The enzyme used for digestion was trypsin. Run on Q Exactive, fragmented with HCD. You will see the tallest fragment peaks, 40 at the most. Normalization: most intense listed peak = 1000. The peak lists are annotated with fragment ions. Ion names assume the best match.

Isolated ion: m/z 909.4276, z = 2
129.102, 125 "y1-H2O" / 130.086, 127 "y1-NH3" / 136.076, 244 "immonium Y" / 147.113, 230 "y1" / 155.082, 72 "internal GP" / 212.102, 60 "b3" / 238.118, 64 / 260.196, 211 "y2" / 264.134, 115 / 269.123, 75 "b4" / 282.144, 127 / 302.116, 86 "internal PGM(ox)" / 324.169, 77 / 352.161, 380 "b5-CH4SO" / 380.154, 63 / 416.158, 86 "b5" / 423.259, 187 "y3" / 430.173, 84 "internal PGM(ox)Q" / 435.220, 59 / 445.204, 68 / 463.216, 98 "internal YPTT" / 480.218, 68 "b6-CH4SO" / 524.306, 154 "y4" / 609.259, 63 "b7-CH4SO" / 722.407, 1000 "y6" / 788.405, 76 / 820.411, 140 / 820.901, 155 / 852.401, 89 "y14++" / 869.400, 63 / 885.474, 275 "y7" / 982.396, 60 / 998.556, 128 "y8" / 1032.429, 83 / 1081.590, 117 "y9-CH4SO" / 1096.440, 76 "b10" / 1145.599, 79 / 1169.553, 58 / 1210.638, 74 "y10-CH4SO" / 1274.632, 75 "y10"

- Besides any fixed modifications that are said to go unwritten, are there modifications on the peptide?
  Yes, this peptide carries oxidation on M5 and oxidation on M8.

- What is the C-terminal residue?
  K, lysine.

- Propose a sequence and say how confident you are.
  GGPGM(ox)QEM(ox)LYPTTYLK
Reliability: confident, 99%

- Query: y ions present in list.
  y1, y2, y3, y4, y6, y7, y8, y10 and y14.

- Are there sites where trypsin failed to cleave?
  The peptide contains none.

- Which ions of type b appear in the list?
  b3, b4, b5 and b10.